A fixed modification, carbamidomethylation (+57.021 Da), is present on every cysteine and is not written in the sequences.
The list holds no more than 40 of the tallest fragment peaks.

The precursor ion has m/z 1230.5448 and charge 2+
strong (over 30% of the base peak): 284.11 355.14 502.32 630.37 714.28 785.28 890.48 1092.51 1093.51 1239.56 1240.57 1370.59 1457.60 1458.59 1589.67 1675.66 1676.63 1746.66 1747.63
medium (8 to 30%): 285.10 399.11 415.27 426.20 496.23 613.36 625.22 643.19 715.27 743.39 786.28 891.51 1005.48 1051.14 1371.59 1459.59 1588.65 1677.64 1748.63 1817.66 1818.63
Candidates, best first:
  EDDPGEAASMSMFSDFLQSFLK(+8) (prob. 99%)
Chemical formula: C101[13C]6H158N22[15N]2O38S2
Precursor error: -0.1 ppm
Intensity explained: 78%
Cleavages seen: 15 of 21
From protein: Nuclear pore complex protein Nup107 (NUP107, P57740)
Position in protein: 143-164
Taxon: Homo sapiens
Observed mass: 2459.075 Da
Residues the ladder does not order: E1-D3, P4-E6, F20-K22
Marked peaks: 415.27 y3 | 496.23 b5-H2O | 502.32 y4 | 613.36 y5-NH3 | 625.22 b6-H2O | 630.37 y5 | 643.19 b6 | 714.28 b7 | 715.27 b7 isotope | 743.39 y6 | 785.28 b8 | 786.28 b8 isotope | 890.48 y7 | 891.51 y7 isotope | 1005.48 y8 | 1051.14 y19++ | 1092.51 y9 | 1093.51 y9 isotope | 1239.56 y10 | 1240.57 y10 isotope | 1370.59 y11 | 1371.59 y11 isotope | 1457.60 y12 | 1458.59 y12 isotope | 1588.65 y13 | 1589.67 y13 isotope | 1675.66 y14 | 1676.63 y14 isotope | 1746.66 y15 | 1747.63 y15 isotope | 1817.66 y16 | 1818.63 y16 isotope

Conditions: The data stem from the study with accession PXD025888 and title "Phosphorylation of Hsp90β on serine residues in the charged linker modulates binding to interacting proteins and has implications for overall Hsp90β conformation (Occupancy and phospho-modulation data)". The sample was obtained from Homo sapiens. Spectrometer: Orbitrap Fusion. Fragment tolerance: 0.5 m/z.